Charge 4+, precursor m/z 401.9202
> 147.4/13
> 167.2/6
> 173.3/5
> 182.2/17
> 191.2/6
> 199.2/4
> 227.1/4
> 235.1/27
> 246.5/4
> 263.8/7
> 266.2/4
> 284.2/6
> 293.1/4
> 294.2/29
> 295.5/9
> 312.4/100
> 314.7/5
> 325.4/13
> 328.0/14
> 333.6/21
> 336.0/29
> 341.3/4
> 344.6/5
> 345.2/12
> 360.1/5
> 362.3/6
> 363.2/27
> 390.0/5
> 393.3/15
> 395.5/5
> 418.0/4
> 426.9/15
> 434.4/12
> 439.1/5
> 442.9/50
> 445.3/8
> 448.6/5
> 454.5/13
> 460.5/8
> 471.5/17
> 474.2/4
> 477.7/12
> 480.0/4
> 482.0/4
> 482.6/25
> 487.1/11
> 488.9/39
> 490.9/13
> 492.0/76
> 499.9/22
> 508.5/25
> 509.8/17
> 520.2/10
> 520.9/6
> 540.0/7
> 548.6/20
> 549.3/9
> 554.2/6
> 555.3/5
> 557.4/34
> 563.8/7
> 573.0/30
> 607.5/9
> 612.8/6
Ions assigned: 284.2 = y(2), 312.4 = y(6)++, 426.9 = y(8)++, 573.0 = y(10)++, 294.2 = b(2), 434.4 = b(6)++, 492.0 = b(7)++, 520.2 = b(8)++, 548.6 = b(9)++, 607.5 = y(11)-H3PO4++, 182.2 = b(3)-H3PO4++, 263.8 = b(4)-H3PO4++, 442.9 = b(7)-H3PO4++, 471.5 = b(8)-H3PO4++, 499.9 = b(9)-H3PO4++, 363.2 = b(3)-H3PO4 or y(3)-H2O
Best match: RHS(ph)YENDGGQPHK (high)
Modified residues: phosphorylation on S3
Elemental formula: C63H94N23O25P
Calculated monoisotopic mass: 1603.6529 Da
Mass error: -0.7 ppm
Backbone bonds with an ion: 8 of 12
Precursor neutral mass: 1603.652 Da
Residues whose order the peaks leave open: R1-H2, Y4-E5, Q10-P11, H12-K13

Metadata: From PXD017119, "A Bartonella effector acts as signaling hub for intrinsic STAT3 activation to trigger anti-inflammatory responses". Taxon: Mus musculus. The sample: strain: JAWS II; extract: TiO2 phosphopeptide enrichment. The experiment used LTQ Orbitrap Elite as its mass spectrometer. Fragments were measured at unit resolution, so match them within 0.5 m/z.